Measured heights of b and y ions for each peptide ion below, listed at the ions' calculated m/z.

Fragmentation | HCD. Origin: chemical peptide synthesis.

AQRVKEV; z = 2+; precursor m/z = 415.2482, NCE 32
118.086 : 0.210 [y1]
200.103 : 0.120 [b2]
247.129 : 0.030 [y2]
292.187 : 0.110 [b5++]
356.204 : 0.460 [b3]
356.709 : 1.000 [b6++]
375.224 : 0.080 [y3]
379.730 : 0.070 [y6++]
455.272 : 0.310 [b4]
474.292 : 0.030 [y4]
583.367 : 0.950 [b5]
630.393 : 0.180 [y5]
712.410 : 0.280 [b6]
758.452 : 0.120 [y6]

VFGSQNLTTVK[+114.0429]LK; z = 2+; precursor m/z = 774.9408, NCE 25
147.113 : 0.130 [y1]
247.144 : 0.250 [b2]
260.197 : 0.140 [y2]
304.166 : 0.120 [b3]
391.198 : 0.070 [b4]
502.335 : 0.390 [y3]
519.256 : 0.110 [b5]
579.846 : 0.040 [y9++]
601.403 : 0.160 [y4]
623.362 : 0.130 [y10++]
633.299 : 0.110 [b6]
651.872 : 0.560 [y11++]
702.451 : 0.350 [y5]
725.407 : 0.580 [y12++]
746.383 : 0.190 [b7]
803.499 : 1.000 [y6]
847.431 : 0.050 [b8]
916.583 : 0.400 [y7]
948.479 : 0.050 [b9]
1030.625 : 0.660 [y8]
1047.547 : 0.070 [b10]
1158.684 : 0.220 [y9]
1245.716 : 0.140 [y10]
1289.685 : 0.090 [b11]
1302.738 : 0.560 [y11]

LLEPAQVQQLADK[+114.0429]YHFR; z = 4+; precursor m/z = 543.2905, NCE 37
175.119 : 1.000 [y1]
227.175 : 0.960 [b2]
230.127 : 0.070 [y3++]
322.187 : 0.790 [y2]
356.218 : 0.310 [b3]
432.727 : 0.280 [y5++]
453.271 : 0.080 [b4]
459.246 : 0.890 [y3]
490.241 : 0.410 [y6++]
524.308 : 0.300 [b5]
525.759 : 0.660 [y7++]
582.301 : 0.470 [y8++]
622.310 : 0.800 [y4]
646.331 : 0.130 [y9++]
652.366 : 0.540 [b6]
710.360 : 0.360 [y10++]
751.435 : 0.100 [b7]
759.894 : 0.120 [y11++]
859.442 : 0.110 [y13++]
864.448 : 0.660 [y5]
979.474 : 0.480 [y6]
1050.512 : 0.980 [y7]
1163.596 : 0.350 [y8]
1291.654 : 0.180 [y9]
1419.713 : 0.090 [y10]

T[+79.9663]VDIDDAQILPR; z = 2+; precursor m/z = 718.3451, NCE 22
175.119 : 0.040 [y1]
272.172 : 1.000 [y2]
281.090 : 0.100 [b2]
385.256 : 0.620 [y3]
396.117 : 0.060 [b3]
498.340 : 0.190 [y4]
578.304 : 0.050 [y10++]
626.398 : 0.160 [y5]
697.436 : 0.170 [y6]
812.462 : 0.190 [y7]
927.489 : 0.520 [y8]
1040.573 : 0.240 [y9]
1051.434 : 0.060 [b9]
1155.600 : 0.490 [y10]
1164.518 : 0.060 [b10]
1254.669 : 0.050 [y11]

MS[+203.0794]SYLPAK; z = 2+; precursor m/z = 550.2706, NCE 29
147.113 : 0.050 [y1]
218.150 : 0.020 [y2]
315.203 : 1.000 [y3]
428.287 : 0.120 [y4]
591.350 : 0.040 [y5]
678.382 : 0.120 [y6]

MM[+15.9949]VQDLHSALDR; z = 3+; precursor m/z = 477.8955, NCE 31
175.119 : 0.340 [y1]
279.083 : 0.310 [b2]
290.146 : 0.050 [y2]
349.683 : 0.290 [y6++]
378.152 : 0.050 [b3]
403.230 : 0.090 [y3]
406.225 : 0.210 [y7++]
463.738 : 0.110 [y8++]
474.267 : 0.210 [y4]
527.767 : 0.200 [y9++]
561.299 : 1.000 [y5]
577.302 : 0.470 [y10++]
621.237 : 0.050 [b5]
650.819 : 0.160 [y11++]
698.358 : 0.400 [y6]
811.442 : 0.150 [y7]
926.469 : 0.280 [y8]
1054.528 : 0.100 [y9]

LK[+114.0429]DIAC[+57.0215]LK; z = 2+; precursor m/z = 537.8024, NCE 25
147.113 : 0.110 [y1]
260.197 : 0.070 [y2]
356.229 : 0.160 [b2]
408.208 : 0.020 [b6++]
420.228 : 0.090 [y3]
471.256 : 0.120 [b3]
481.260 : 0.380 [y7++]
491.265 : 0.160 [y4]
584.340 : 0.060 [b4]
604.349 : 0.150 [y5]
655.377 : 0.060 [b5]
719.376 : 1.000 [y6]
815.408 : 0.110 [b6]
928.492 : 0.110 [b7]
961.514 : 0.160 [y7]

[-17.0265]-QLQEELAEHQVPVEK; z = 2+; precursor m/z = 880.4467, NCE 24
147.113 : 0.110 [y1]
225.123 : 0.020 [b2]
276.155 : 0.180 [y2]
353.182 : 0.150 [b3]
375.224 : 0.020 [y3]
472.277 : 1.000 [y4]
482.225 : 0.120 [b4]
571.345 : 0.120 [y5]
575.317 : 0.050 [y10++]
611.267 : 0.220 [b5]
639.838 : 0.080 [y11++]
644.812 : 0.020 [b11++]
699.404 : 0.080 [y6]
704.359 : 0.050 [y12++]
724.351 : 0.100 [b6]
768.389 : 0.040 [y13++]
795.388 : 0.060 [b7]
836.462 : 0.200 [y7]
965.505 : 0.140 [y8]
1036.542 : 0.220 [y9]
1061.490 : 0.070 [b9]
1149.626 : 0.130 [y10]
1189.548 : 0.170 [b10]
1278.669 : 0.040 [y11]
1288.617 : 0.770 [b11]
1407.711 : 0.020 [y12]
1484.738 : 0.080 [b13]
1613.781 : 0.060 [b14]

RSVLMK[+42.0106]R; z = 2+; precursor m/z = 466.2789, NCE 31
175.119 : 0.930 [y1]
244.140 : 0.070 [b2]
343.209 : 0.110 [b3]
345.224 : 0.070 [y2]
456.293 : 0.300 [b4]
476.265 : 0.130 [y3]
587.333 : 0.710 [b5]
589.349 : 0.280 [y4]
688.417 : 0.400 [y5]
757.439 : 0.580 [b6]
775.449 : 1.000 [y6]

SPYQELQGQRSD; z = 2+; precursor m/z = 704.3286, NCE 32
185.092 : 0.460 [b2]
221.077 : 0.030 [y2]
348.155 : 0.260 [b3]
377.178 : 0.180 [y3]
476.214 : 0.230 [b4]
505.237 : 0.100 [y4]
530.755 : 0.030 [y9++]
562.258 : 0.920 [y5]
594.294 : 0.070 [b10++]
605.257 : 0.240 [b5]
612.286 : 0.050 [y10++]
637.810 : 0.020 [b11++]
660.813 : 0.270 [y11++]
690.317 : 0.700 [y6]
718.341 : 0.070 [b6]
803.401 : 0.830 [y7]
846.399 : 0.040 [b7]
903.421 : 0.010 [b8]
932.443 : 1.000 [y8]
1060.502 : 0.690 [y9]
1223.565 : 0.420 [y10]

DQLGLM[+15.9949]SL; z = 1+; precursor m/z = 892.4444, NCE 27
244.093 : 0.290 [b2]
357.177 : 0.140 [b3]
366.169 : 0.980 [y3]
414.198 : 0.690 [b4]
479.253 : 0.310 [y4]
527.282 : 0.680 [b5]
536.275 : 0.470 [y5]
649.359 : 1.000 [y6]
674.318 : 0.650 [b6]
761.350 : 0.270 [b7]
777.417 : 0.030 [y7]